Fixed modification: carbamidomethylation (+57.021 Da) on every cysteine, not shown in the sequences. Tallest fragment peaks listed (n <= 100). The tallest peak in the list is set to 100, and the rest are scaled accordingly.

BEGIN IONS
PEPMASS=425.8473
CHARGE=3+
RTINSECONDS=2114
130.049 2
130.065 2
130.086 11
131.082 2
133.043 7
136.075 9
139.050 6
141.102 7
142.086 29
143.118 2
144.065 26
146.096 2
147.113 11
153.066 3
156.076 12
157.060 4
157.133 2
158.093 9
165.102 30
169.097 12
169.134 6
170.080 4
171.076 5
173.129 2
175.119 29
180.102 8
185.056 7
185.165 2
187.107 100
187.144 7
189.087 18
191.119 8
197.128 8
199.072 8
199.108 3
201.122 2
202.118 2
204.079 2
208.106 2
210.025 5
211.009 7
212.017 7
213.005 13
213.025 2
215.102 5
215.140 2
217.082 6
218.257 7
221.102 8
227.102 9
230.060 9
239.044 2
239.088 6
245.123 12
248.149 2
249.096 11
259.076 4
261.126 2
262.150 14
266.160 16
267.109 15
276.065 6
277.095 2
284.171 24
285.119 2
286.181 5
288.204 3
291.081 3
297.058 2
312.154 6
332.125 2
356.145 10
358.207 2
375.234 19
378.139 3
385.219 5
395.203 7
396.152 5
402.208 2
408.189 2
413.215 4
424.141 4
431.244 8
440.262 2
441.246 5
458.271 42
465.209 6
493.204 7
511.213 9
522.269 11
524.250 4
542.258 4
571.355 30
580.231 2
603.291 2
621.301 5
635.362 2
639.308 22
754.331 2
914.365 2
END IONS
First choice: DVFCDPEEHK
Est. probability: 0.99
Molecular formula: C54H78N14O20S
Error: -2.9 ppm
Intensity explained: 29%
Cleavages seen: 8 of 9
From protein: Opticin (OPTC, Q9UBM4)
Species: Homo sapiens
Order not shown by the fragments: D1-V2
Peak assignments: 147.113 (y1 +K); 284.171 (y2 +H); 413.215 (y3 +E); 542.258 (y4 +E); 639.308 (y5 +P); 754.331 (y6 +D); 914.365 (y7 +C); 215.102 (b2 +DV); 130.086 (y1-NH3); 266.160 (y2-H2O); 395.203 (y3-H2O); 524.250 (y4-H2O); 621.301 (y5-H2O); 187.107 (a2); 356.145 (internal-PEE); 378.139 (internal-EEH-H2O); 396.152 (internal-EEH); 493.204 (internal-PEEH); 133.043 (Imm-C(cam))

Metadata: Organism: Homo sapiens. Conditions of this sample: material: aqueous humor; method: label-free shotgun LC-MS/MS, Q Exactive. Proteolytic enzyme: trypsin. Fragmentation technique: HCD.